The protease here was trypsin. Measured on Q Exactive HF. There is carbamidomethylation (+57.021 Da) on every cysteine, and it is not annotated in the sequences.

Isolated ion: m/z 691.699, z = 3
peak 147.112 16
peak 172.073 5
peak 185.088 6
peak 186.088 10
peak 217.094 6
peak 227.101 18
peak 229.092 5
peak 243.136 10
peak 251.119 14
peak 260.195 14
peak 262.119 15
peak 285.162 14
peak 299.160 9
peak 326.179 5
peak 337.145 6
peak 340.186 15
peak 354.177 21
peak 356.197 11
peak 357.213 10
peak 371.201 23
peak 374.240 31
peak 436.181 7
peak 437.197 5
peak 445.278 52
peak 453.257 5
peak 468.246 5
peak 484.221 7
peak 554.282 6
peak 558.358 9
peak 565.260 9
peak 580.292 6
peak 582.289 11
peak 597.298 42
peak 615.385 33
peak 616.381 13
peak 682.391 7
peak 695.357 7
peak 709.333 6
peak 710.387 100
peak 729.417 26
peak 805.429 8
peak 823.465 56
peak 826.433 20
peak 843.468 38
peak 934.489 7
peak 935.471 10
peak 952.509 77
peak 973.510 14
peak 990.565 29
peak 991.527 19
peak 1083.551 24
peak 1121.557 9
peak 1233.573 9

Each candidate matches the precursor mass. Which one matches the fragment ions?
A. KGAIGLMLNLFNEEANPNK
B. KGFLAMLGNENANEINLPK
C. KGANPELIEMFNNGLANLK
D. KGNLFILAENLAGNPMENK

KGANPELIEMFNNGLANLK, labeled C.

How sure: 99%
Fragment matches:
y_1	147.112
y_2	260.195
y_3	374.240
y_4	445.278
y_5	558.358
y_6	615.385
y_7	729.417
y_8	843.468
y_10	1121.557
b_4	371.201
b_6	597.298
b_7	710.387
b_8	823.465
b_9	952.509
b_10	1083.551
y_3-NH3	357.213
y_8-NH3	826.433
y_9-NH3	973.510
y_11-NH3	1233.573
b_4-NH3	354.177
b_9-H2O	934.489
b_9-NH3	935.471
b_9-NH3(2+)	468.246
a_7	682.391
int. NG	172.073
int. AN	186.088
int. PE	227.101
int. NN	229.092
int. EL	243.136
int. FN	262.119
int. PEL	340.186